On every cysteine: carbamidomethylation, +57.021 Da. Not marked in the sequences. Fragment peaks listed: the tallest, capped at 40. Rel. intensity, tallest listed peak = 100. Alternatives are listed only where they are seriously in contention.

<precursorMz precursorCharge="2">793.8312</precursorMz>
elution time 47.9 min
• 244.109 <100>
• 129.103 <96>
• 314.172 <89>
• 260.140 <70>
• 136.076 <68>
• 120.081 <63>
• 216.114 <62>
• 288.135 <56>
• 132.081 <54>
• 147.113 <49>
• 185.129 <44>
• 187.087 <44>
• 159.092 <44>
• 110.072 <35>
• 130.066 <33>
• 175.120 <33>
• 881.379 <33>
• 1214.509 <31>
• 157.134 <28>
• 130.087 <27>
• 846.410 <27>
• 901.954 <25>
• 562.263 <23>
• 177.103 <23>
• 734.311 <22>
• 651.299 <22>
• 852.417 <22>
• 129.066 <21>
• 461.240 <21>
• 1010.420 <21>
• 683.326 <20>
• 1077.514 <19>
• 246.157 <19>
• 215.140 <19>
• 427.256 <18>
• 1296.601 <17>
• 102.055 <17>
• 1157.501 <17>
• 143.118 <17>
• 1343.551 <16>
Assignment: GWEGFEFGDHYDK (almost certain)
Modified residues: none | Formula: C74H91N17O23 | Monoisotopic mass: 1585.6474 Da | Mass error: +0.3 ppm | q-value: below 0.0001 | Precursor neutral mass: 1585.648 Da | Order taken from the database: G1-W2, G8-D9, H10-D12
Annotated peaks: 102.055 (E immonium), 110.072 (H immonium), 120.081 (F immonium), 129.103 (y(1)-H2O), 130.087 (y(1)-NH3), 136.076 (Y immonium), 147.113 (y(1)), 159.092 (W immonium), 216.114 (a(2)), 244.109 (b(2)), 562.263 (y(4)), 734.311 (y(6)), 881.379 (y(7)), 1010.420 (y(8)), 1157.501 (y(9)), 1214.509 (y(10)), 1343.551 (y(11))

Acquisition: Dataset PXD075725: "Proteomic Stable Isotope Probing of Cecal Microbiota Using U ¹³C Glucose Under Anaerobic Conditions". Protein digestion was performed with trypsin. Instrument = Orbitrap Fusion Lumos; fragmentation = HCD.